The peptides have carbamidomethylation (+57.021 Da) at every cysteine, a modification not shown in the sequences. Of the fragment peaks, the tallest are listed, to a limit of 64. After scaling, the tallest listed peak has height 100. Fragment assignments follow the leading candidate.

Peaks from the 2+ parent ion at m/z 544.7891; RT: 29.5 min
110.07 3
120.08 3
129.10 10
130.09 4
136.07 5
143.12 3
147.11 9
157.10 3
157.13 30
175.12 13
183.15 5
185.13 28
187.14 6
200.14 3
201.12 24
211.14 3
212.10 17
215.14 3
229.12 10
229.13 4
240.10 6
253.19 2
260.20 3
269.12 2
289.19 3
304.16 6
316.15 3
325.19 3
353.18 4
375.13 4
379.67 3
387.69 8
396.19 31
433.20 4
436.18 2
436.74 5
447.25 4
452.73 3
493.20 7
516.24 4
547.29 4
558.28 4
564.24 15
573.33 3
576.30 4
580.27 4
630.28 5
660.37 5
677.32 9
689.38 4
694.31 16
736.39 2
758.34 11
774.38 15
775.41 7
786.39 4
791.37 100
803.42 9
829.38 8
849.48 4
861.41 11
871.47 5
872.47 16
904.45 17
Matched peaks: 175.12 y1 +R, 304.16 y2 +E, 580.27 y4 +M(diox)I, 694.31 y5 +N, 791.37 y6 +P, 396.19 y6^2+, 904.45 y7 +I, 452.73 y7^2+, 185.13 b2 +AI, 157.13 a2, 183.15 internal-IP-CO, 211.14 internal-IP, 212.10 internal-PN, 325.19 internal-IPN, 375.13 internal-PNM(diox)
Candidates, best first:
#1 AIIPNM(diox)IER (fairly high, 90%)
Molecular formula: C46H81N13O15S
Theoretical neutral mass: 1087.5696 Da
Intensity explained: 48%
Backbone bonds with an ion: 6 of 8
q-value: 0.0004
Protein: Short-chain dehydrogenase/reductase SDR (Fjoh_5037, A5F9T3)
Position in protein: 124-132

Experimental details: The sample material stems from Flavobacterium johnsoniae UW101. Enzyme: trypsin. Tandem mass spectra were obtained on Orbitrap Fusion Lumos.